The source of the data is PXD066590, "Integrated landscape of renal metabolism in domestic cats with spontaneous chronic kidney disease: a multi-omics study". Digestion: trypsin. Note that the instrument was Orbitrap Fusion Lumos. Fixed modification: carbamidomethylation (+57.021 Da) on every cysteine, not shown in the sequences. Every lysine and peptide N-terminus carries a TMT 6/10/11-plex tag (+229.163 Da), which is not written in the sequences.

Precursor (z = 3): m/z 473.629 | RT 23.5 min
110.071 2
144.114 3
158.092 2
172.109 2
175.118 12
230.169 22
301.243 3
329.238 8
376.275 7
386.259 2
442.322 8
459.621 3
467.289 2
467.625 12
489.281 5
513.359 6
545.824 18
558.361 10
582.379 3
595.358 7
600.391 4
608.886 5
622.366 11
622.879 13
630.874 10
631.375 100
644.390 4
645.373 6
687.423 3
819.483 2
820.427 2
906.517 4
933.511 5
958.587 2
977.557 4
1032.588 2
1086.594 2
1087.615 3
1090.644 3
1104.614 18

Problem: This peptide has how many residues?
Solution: A total of 9 residues.

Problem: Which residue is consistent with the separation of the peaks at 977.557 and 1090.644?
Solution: The interval measures 113.087 and matches leucine or isoleucine (L/I), residue mass 113.084.

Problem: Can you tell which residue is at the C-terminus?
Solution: Arginine (R)

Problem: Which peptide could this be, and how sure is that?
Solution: VLASSAKER - confident

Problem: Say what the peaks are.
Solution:
  230.169 tag ion
  545.824 y8++
  622.879 b8++
  175.118 y1+
  467.625 precursor-H2O+++
  558.361 b7++
  329.238 b1+
  442.322 b2+
  513.359 b3+
  645.373 SAKE internal
  489.281 y7++
  600.391 b4+
  906.517 y6+
  644.390 y3-NH3+
  977.557 y7+
  687.423 b5+
  301.243 a1+
  1090.644 y8+
  582.379 b4-H2O+
  819.483 y5+
  158.092 y1-NH3+

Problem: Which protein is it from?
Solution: Albumin (ALB, P49064), residues 213 to 221.

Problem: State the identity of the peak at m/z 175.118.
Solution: What appears at m/z 175.118 is y1+, namely the last residue (R), charge 1+.